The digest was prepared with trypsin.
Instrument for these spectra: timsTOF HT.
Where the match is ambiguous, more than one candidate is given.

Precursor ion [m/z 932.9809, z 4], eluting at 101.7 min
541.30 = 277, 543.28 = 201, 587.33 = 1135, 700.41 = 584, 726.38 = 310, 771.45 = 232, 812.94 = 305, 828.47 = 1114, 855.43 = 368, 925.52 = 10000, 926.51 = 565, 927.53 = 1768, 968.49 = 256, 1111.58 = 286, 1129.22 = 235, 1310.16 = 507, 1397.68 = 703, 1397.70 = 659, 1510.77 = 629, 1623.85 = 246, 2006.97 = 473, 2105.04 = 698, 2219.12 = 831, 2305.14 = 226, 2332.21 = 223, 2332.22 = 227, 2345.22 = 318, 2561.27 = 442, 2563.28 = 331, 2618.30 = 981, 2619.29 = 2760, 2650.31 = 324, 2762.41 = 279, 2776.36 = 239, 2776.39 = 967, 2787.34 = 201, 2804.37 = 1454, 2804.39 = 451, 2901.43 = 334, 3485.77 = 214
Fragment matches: 587.33 (y5), 700.41 (y6), 771.45 (y7), 828.47 (y8), 925.52 (y9), 2006.97 (y18), 2219.12 (y20), 2332.21 (y21), 726.38 (b8), 855.43 (b9), 968.49 (b10), 1397.70 (b14), 1510.77 (b15), 1623.85 (b16), 2345.22 (b22), 2561.27 (b24), 2618.30 (b25), 2804.37 (b26), 2901.43 (b27), 2787.34 (b26-NH3), 2776.39 (a26), 2619.29 (b25 isotope)
Ranked matches:
- LEGAGQGIELISNDLLVDIHEQSEGWPGAINQVAR: good, 90%
Chemical formula: C162H258N46O55; Calculated monoisotopic mass: 3727.8806 Da; Precursor error: +3.7 ppm; Bonds covered: 15 of 34; Stretches of unproven order: L1-I8, I11-D14, D18-Q22, S23-E24, N31-R35